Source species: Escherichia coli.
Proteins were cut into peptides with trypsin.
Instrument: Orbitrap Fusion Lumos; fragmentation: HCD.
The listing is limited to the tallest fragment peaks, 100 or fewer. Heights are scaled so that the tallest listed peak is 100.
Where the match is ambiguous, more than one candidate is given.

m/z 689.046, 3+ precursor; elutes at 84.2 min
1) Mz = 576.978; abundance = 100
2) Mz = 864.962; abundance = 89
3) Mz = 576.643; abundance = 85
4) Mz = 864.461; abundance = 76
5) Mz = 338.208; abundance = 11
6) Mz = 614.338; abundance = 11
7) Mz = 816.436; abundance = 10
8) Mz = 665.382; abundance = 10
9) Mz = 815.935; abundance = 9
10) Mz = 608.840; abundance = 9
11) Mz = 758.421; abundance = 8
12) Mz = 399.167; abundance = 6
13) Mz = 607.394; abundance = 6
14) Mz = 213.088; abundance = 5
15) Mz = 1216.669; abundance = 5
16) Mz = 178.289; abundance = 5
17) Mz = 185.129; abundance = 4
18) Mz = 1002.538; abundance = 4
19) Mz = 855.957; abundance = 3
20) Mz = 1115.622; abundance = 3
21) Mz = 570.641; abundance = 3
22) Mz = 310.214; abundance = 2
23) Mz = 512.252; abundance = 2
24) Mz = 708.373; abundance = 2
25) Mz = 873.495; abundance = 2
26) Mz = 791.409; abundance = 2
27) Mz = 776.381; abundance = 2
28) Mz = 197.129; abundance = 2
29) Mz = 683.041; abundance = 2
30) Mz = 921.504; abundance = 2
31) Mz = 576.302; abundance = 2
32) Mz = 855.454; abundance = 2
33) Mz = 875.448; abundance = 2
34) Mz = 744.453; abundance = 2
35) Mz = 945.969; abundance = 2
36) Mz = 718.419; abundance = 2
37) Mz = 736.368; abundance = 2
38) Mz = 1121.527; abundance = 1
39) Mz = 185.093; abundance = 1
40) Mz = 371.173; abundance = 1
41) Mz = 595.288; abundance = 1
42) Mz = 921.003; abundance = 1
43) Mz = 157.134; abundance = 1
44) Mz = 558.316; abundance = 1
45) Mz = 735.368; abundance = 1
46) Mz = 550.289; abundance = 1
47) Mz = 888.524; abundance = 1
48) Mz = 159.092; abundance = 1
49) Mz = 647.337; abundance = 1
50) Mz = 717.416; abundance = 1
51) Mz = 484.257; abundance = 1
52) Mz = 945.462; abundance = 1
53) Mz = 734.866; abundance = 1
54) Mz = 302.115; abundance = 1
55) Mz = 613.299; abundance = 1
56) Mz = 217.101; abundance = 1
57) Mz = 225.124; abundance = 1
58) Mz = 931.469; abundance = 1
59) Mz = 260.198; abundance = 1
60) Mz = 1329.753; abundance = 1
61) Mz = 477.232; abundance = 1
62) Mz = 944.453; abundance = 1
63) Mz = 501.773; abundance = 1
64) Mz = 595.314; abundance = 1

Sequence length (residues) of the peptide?
A total of 17 residues.

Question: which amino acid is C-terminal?
It is lysine (K).

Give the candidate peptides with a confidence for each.
(-17.03)-QILPDWLTIEEHPHLLK
Confidence: very strong

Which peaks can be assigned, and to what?
576.978	y14+++ iso1
864.962	y14++ iso1
576.643	y14+++
864.461	y14++
338.208	b3+
614.338	y15+++
816.436	y13++ iso1
665.382	y11++
815.935	y13++
608.840	y10++
758.421	y12++
399.167	int(PDW)
607.394	y5+
1216.669	y10+
1002.538	y8+
855.957	y14-H2O++ iso1
1115.622	y9+
310.214	a3+
512.252	int(LPDW)
708.373	a6+
873.495	y7+
197.129	a2+
683.041	precursor-H2O+++
921.504	y15++ iso1
855.454	y14-H2O++
744.453	y6+
736.368	b6+
921.003	y15++
558.316	y9++
550.289	b5+
159.092	imm. W
613.299	int(PDWLT)
225.124	b2+
260.198	y2+
1329.753	y11+
501.773	y8++